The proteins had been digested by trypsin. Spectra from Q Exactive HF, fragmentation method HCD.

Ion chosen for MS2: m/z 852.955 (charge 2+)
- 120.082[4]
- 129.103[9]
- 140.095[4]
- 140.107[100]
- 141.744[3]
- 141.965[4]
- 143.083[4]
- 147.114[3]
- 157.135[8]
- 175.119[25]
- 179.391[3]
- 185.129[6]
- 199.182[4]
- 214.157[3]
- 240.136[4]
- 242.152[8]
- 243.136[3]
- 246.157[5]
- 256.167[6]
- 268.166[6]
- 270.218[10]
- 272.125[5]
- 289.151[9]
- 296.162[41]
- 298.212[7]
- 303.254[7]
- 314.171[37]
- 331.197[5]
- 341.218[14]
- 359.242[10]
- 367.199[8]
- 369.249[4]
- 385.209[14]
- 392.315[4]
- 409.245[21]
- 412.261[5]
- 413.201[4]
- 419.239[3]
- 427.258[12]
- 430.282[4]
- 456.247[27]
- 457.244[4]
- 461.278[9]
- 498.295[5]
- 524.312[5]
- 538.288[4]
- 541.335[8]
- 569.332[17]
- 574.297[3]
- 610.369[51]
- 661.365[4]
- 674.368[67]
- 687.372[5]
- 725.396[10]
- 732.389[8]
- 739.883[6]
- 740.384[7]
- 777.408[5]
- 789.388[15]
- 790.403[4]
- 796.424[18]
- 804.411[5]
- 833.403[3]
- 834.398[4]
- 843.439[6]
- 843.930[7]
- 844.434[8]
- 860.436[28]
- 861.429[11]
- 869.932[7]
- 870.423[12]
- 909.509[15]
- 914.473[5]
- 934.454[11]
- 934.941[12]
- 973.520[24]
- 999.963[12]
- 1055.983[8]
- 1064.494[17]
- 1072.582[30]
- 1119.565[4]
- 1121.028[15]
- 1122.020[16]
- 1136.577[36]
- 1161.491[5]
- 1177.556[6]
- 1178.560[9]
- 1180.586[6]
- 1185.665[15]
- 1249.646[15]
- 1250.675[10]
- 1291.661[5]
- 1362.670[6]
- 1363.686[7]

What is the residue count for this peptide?
It contains 14 residues.

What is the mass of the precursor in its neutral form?
With 1.00728 as the proton mass, (m/z − 1.00728) × 2 = 1703.895 Da.

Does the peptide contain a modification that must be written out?
Yes: propionylation on K4, oxidation on M11 and propionylation on K12.

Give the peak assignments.
b2 at 143.083, y1 at 175.119, y2 at 246.157, b3 at 272.125, internal-AEK[+56.0262]-H2O at 367.199, internal-AEK[+56.0262] at 385.209, internal-EK[+56.0262]L-H2O at 409.245, internal-EK[+56.0262]L at 427.258, y3 at 430.282, b4 at 456.247, internal-K[+56.0262]LY at 461.278, internal-AEK[+56.0262]L at 498.295, a5 at 541.335, b5 at 569.332, y5-CH4SO at 610.369, y5 at 674.368, y6-CH4SO at 725.396, b6 at 732.389, y6 at 789.388, prec-NH3(2+) at 844.434, y7 at 860.436, y8 at 973.520, y9-CH4SO at 1072.582, y9-NH3 at 1119.565, y9 at 1136.577, y10-CH4SO at 1185.665, y10 at 1249.646

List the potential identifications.
AAEK[+56.0262]LYLADPM[+15.9949]K[+56.0262]AR - 0.90

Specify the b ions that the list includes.
b2, b3, b4, b5 and b6.